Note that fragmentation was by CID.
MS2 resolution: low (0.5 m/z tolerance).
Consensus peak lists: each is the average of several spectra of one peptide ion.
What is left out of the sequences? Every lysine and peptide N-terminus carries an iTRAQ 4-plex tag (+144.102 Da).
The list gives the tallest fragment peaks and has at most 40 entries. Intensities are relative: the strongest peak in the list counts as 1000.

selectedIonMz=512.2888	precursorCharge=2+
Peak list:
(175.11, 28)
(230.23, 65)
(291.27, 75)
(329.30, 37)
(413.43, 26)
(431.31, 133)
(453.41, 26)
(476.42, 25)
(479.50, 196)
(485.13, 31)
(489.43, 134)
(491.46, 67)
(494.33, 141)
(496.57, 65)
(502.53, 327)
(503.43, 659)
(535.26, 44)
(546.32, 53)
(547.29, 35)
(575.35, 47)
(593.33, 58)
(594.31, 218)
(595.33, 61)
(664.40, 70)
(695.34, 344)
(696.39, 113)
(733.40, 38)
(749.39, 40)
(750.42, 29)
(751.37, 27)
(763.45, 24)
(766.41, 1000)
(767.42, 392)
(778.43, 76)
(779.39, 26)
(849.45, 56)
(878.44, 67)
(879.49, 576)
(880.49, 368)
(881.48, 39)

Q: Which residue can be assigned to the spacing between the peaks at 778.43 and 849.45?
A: The match is alanine (A): gap 71.02, residue mass 71.04.

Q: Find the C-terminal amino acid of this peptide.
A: Arginine (R)

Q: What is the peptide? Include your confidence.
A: IATYANAR
P(correct): 99%
Competing matches: none close

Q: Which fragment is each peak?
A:
mz,ion
175.11,y1
431.31,y4
594.31,y5
695.34,y6
766.41,y7
329.30,b2
593.33,b4
664.40,b5
778.43,b6
849.45,b7
749.39,y7-NH3
575.35,b4-H2O
230.23,a1
503.43,precursor-H2O++
595.33,y5 isotope
696.39,y6 isotope
767.42,y7 isotope
779.39,b6 isotope

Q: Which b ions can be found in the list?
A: b2, b4, b5, b6 and b7.